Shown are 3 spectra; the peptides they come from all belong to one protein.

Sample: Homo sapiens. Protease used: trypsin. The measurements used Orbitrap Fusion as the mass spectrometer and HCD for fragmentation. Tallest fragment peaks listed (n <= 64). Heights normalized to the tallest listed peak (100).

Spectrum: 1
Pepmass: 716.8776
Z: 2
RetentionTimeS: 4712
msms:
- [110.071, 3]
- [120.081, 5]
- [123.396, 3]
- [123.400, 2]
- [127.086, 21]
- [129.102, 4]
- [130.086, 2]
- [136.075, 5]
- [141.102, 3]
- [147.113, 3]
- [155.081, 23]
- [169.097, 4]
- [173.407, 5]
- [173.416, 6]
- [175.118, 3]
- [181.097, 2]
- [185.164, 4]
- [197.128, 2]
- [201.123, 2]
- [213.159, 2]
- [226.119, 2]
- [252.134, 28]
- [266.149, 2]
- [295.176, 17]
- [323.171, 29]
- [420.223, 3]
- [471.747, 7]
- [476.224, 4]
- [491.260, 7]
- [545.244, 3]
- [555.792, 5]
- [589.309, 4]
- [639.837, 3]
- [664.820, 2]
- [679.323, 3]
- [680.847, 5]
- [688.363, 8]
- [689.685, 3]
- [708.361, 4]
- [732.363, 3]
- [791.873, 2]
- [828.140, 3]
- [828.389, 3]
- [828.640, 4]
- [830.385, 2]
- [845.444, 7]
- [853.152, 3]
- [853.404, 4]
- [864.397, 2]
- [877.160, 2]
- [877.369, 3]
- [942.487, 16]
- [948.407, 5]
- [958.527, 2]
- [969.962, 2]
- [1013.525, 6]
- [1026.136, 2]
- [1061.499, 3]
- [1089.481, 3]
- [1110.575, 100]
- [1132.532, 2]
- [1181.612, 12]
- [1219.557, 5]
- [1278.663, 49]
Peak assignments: y10+ (1110.575) | y12+ (1278.663) | b4+ (323.171) | b3+ (252.134) | b2+ (155.081) | a2+ (127.086) | a4+ (295.176) | y8+ (942.487) | y11+ (1181.612) | y13++ (688.363) | b6+ (491.260) | y8++ (471.747) | y9+ (1013.525) | y10++ (555.792) | PA internal (169.097) | parent-NH3++ (708.361) | y1+ (175.118) | y12++ (639.837) | b5+ (420.223) | PA-CO internal (141.102) | PPA internal (266.149)
Best candidate: GPPAPAPEVEELAR
Probability correct: 99%

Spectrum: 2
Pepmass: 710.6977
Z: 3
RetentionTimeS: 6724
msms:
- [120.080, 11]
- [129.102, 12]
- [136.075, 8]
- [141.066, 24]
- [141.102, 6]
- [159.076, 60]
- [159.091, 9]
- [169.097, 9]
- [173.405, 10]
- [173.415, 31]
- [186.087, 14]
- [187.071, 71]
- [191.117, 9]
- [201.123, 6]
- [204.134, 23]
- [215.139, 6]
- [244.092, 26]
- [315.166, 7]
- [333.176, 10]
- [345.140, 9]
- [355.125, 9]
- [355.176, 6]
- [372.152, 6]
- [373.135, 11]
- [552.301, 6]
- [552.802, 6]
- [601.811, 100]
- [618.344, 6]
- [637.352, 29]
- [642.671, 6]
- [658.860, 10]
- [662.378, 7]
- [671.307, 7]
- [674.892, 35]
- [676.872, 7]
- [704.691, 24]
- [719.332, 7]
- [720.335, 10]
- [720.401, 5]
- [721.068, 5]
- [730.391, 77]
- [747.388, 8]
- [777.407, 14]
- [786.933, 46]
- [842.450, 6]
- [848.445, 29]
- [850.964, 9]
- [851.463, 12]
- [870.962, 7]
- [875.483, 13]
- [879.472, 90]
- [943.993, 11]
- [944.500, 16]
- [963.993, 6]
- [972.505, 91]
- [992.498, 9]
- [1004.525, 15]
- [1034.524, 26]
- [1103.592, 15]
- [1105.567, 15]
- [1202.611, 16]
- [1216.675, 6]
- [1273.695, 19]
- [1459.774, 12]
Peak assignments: y18++ (972.505) | y16++ (879.472) | y13++ (730.391) | b2+ (187.071) | a2+ (159.076) | y14++ (786.933) | y12++ (637.352) | b3+ (244.092) | parent-H2O+++ (704.691) | y2+ (204.134) | y12+ (1273.695) | y17++ M+1 (944.500) | y9+ (1004.525) | y10+ (1103.592) | GQ internal (186.087) | y8+ (875.483) | y1-H2O+ (129.102) | y15++ M+1 (851.463) | y13+ (1459.774) | y17++ (943.993) | b4+ (373.135) | y3+ (333.176) | y15++ (850.964) | immonium W (159.091) | a4+ (345.140) | b4-H2O+ (355.125) | y7+ (747.388) | y16-NH3++ (870.962) | y3-H2O+ (315.166) | y15-NH3++ (842.450) | y11+ (1216.675) | y6+ (618.344) | y10++ M+1 (552.802) | GEGQ internal (372.152) | y10++ (552.301)
Best candidate: GEGEGQIWGLVEKETAIEGK
Probability correct: 99%

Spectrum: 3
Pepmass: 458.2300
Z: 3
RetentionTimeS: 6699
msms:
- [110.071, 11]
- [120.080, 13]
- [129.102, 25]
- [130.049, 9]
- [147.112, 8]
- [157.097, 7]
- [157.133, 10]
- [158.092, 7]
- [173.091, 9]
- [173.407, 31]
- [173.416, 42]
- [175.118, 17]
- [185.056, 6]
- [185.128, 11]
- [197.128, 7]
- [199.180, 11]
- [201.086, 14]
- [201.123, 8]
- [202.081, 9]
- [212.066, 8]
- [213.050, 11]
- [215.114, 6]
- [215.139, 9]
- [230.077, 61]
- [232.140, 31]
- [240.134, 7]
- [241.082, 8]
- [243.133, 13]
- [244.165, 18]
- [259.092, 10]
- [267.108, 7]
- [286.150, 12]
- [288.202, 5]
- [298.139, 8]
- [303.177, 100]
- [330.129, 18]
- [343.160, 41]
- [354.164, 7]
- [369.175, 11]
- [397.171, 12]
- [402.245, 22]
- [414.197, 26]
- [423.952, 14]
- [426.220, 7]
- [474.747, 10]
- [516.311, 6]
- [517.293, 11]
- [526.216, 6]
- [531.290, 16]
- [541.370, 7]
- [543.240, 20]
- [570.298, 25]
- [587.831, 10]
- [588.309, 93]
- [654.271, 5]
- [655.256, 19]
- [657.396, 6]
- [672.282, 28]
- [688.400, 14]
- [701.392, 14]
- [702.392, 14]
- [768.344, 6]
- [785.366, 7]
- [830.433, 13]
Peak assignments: y3+ (303.177) | y6+ (588.309) | b2+ (230.077) | b3+ (343.160) | y2+ (232.140) | b6+ (672.282) | b4+ (414.197) | GV-CO internal (129.102) | y6-H2O+ (570.298) | y4+ (402.245) | b5+ (543.240) | b6-NH3+ (655.256) | AEE internal (330.129) | y1+ (175.118) | y7+ (701.392) | AE internal (201.086) | EL internal (243.133) | y8+ (830.433) | b4-NH3+ (397.171) | y3-NH3+ (286.150) | b2-NH3+ (213.050) | LA internal (185.128) | LA-CO internal (157.133) | EE internal (259.092) | a2+ (202.081) | AE-CO internal (173.091) | EL-CO internal (215.139) | EE-H2O internal (241.082) | b2-H2O+ (212.066) | GV internal (157.097) | b7+ (785.366) | y1-NH3+ (158.092) | b5-NH3+ (526.216) | b7-NH3+ (768.344) | y2-NH3+ (215.114) | b6-H2O+ (654.271)
Best candidate: DNLAEELEGVAGR
Probability correct: 98%

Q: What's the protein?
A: Nestin (NES, P48681).